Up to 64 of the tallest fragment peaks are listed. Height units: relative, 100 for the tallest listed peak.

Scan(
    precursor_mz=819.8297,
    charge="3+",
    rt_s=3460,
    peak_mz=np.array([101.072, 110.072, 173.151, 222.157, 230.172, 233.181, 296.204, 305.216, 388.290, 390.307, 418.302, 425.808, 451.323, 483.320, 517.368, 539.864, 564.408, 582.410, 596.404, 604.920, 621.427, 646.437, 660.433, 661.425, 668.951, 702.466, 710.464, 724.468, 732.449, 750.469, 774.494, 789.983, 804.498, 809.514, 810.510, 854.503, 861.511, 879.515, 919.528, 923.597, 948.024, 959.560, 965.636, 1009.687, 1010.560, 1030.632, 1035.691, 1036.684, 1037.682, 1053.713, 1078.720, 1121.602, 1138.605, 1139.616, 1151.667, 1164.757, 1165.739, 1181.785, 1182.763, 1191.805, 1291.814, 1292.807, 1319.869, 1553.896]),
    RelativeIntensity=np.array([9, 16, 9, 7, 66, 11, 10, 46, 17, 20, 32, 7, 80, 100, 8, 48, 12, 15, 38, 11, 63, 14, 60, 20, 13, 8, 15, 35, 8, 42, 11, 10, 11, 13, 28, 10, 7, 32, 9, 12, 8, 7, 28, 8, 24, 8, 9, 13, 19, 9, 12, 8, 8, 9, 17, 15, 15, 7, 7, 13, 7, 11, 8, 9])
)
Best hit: [TMTpro]-IK[TMTpro]DLLQQMEEGLK[TMTpro], probability 99%
Mods: a TMTpro tag on the N-terminus, a TMTpro tag on K2 and a TMTpro tag on K13; Elemental formula: C91[13C]21H192N20[15N]6O31S; Intensity explained: 62%; Backbone bonds with an ion: 12 of 12; Protein's organism: Mus musculus; Precursor neutral mass: 2456.467 Da; Order taken from the database: none
Matched peaks: 483.320 is b3 2+, 451.323 is y1, 621.427 is y3, 660.433 is b6 2+, 539.864 is b4 2+, 305.216 is whole tag, 750.469 is y4, 596.404 is b5 2+, 724.468 is b7 2+, 418.302 is b1, 879.515 is y5, 965.636 is b3, 1010.560 is y6, 661.425 is internal-K[TMTpro]DL, 390.307 is a1, 1191.805 is b5, 1078.720 is b4, 564.408 is y2, 854.503 is b9 2+, 789.983 is b8 2+, 101.072 is imm Q, 1139.616 is y7 isotope, 1121.602 is y7-NH3, 1319.869 is b6, 1138.605 is y7, 425.808 is b2 2+, 861.511 is y5-H2O

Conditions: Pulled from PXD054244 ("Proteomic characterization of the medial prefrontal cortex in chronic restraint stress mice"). This one is from Mus musculus. Sample details: material: medial prefrontal cortex. Proteins were subjected to digestion with trypsin. The mass spectrometer was Orbitrap Fusion Lumos.